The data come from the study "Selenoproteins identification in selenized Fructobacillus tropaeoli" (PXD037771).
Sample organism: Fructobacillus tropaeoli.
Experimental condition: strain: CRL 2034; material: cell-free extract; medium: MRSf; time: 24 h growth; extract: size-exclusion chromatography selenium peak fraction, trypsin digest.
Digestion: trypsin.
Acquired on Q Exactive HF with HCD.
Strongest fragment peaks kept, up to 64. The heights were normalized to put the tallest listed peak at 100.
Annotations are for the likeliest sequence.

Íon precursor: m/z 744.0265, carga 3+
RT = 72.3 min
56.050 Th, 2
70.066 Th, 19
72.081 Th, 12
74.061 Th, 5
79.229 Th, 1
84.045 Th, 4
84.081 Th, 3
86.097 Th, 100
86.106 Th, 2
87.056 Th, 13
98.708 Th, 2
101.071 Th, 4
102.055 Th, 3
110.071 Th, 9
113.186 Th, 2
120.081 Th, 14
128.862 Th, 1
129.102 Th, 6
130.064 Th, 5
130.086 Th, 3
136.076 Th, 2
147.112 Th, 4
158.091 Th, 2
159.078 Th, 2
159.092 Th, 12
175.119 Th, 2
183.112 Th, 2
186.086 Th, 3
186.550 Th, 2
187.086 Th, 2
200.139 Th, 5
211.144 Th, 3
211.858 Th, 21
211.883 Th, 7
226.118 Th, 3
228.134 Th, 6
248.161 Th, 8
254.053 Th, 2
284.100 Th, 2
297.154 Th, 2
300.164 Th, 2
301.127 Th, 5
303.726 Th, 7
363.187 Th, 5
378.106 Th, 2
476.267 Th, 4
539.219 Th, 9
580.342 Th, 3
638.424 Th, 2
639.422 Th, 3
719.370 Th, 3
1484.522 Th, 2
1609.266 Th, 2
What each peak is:
- 74.061: y1²⁺
- 84.045: imm E-H2O
- 84.081: imm K-NH3
- 86.097: imm L/I
- 87.056: imm N
- 101.071: imm Q
- 102.055: imm E
- 110.071: imm H
- 120.081: imm F
- 129.102: y1-H2O
- 130.086: y1-NH3
- 147.112: y1
- 158.091: internal-GQ-CO
- 159.092: imm W
- 186.086: internal-GQ
- 200.139: internal-LN-CO
- 228.134: internal-LN
- 248.161: y2
- 301.127: internal-WN
- 363.187: y3
- 476.267: y4
- 539.219: b5
- 719.370: y6
Likeliest peptide: HGQSEWNALNLFNGWIDTK (confidence 0.90)
Modified residues: none
Chemical formula: C101H144N28O30
Theoretical neutral mass: 2229.0603 Da
Bond coverage: 6 of 18
Protein: 2,3-bisphosphoglycerate-dependent phosphoglycerate mutase (gpmA, A0A3F3HHC1)
Residues: 9-27
Species: Fructobacillus tropaeoli
Measured neutral mass: 2229.058 Da
Order not shown by the fragments: H1-E5, W6-N13, G14-W15